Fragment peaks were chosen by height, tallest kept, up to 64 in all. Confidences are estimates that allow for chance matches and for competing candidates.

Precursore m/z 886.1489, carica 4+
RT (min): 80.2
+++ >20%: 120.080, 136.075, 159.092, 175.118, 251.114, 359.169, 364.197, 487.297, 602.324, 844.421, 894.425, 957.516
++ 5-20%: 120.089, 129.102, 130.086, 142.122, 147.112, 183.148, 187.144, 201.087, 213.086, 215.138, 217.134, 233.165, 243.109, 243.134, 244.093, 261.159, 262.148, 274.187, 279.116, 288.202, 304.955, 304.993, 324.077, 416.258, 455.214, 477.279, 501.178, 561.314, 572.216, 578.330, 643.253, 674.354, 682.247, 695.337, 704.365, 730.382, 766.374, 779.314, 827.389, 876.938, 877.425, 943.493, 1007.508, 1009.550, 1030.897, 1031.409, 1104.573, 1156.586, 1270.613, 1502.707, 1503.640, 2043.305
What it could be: {"ITPFNLQEEMEEGHFDADGNYFLNQDAQIR": 0.90}
Precursor error: -6.4 ppm | Explained intensity: 53% | Protein: CD2 antigen cytoplasmic tail-binding protein 2 (Cd2bp2, Q9CWK3) | Position in protein: 86-115 | Neutral mass: 3540.566 Da | Order taken from the database: I1-T2, P3-E8, E9-Y21
Marked peaks: 120.080 [F immonium] | 136.075 [Y immonium] | 175.118 [y1] | 844.421 [y7] | 957.516 [y8] | 487.297 [y4] | 602.324 [y5] | 359.169 [internal-PFN] | 187.144 [a2] | 730.382 [y6] | 943.493 [b8] | 215.138 [b2] | 827.389 [y7-NH3] | 288.202 [y2] | 233.165 [internal-FL-CO] | 416.258 [y3] | 1104.573 [y9] | 243.109 [internal-NQ] | 244.093 [internal-QD] | 261.159 [internal-FL]

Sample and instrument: The sample comes from Mus musculus. Sample details: material: male germ cells; fraction: fraction 1. The protein sample was treated with trypsin for digestion. MS2 spectra: HCD, acquired on Q Exactive HF.